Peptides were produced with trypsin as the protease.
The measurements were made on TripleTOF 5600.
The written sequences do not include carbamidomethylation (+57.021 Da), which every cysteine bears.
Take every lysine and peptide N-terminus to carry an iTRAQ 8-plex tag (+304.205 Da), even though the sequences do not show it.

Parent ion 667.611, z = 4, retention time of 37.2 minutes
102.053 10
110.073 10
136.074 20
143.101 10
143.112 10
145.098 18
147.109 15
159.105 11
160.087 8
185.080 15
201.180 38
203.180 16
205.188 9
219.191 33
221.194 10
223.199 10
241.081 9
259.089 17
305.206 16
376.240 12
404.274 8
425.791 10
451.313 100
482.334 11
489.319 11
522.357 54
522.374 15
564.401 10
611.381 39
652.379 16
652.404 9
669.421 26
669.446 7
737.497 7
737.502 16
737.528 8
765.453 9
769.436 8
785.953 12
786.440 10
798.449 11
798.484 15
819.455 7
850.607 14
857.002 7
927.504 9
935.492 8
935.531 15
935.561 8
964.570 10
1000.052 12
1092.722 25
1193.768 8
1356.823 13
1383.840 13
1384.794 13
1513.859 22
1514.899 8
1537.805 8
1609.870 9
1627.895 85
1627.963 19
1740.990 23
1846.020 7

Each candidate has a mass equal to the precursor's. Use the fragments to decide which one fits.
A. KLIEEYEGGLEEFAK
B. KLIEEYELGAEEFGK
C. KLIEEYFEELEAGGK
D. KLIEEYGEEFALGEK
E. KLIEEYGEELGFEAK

KLIEEYEGGLEEFAK, option A. Matched b and y ions per candidate: 18 for A, 9 for B, 9 for C, 9 for D and 12 for E.

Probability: 0.99
Fragment assignments: 102.053 [immonium E], 136.074 [immonium Y], 241.081 [int(EE-H2O)], 259.089 [int(EE)], 305.206 [whole tag], 425.791 [b2++], 451.313 [y1+], 482.334 [b3++], 522.357 [y2+], 611.381 [b5++], 652.404 [y3-NH3+], 669.421 [y3+], 737.502 [b1+], 785.953 [b8++], 798.449 [y4+], 850.607 [b2+], 927.504 [y5+], 935.531 [b11++], 1000.052 [b12++], 1092.722 [b4+], 1356.823 [a6+], 1384.794 [b6+], 1513.859 [b7+], 1609.870 [b9-H2O+], 1627.895 [b9+], 1740.990 [b10+]